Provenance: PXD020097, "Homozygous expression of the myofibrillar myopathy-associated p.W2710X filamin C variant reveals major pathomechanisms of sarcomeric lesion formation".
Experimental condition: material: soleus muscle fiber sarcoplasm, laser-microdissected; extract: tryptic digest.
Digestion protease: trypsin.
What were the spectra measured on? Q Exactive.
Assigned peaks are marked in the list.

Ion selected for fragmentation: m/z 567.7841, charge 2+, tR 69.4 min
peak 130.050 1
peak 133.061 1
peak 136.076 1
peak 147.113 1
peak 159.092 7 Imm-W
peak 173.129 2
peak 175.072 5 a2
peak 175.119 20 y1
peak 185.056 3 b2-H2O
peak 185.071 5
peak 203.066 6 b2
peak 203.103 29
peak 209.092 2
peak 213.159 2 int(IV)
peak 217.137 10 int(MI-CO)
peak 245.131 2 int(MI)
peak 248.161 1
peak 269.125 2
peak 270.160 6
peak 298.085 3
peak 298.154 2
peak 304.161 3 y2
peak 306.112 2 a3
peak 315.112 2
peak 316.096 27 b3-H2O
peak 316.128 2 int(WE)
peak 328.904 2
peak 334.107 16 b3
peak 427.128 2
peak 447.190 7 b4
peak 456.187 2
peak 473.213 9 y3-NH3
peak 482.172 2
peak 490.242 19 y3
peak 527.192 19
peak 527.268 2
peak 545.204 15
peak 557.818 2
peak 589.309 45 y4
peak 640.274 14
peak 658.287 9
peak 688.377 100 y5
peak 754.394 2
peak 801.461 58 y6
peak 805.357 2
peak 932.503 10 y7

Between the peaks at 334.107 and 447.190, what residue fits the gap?
The interval measures 113.083 and matches leucine or isoleucine (L/I), residue mass 113.084.

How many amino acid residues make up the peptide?
It has 9 residues.

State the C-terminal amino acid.
R, that is, arginine.

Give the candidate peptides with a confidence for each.
DSMIVVWER (confidence 0.99)

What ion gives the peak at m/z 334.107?
The ion observed at m/z 334.107 is b3. It represents the first 3 residues (DSM), charge 1+.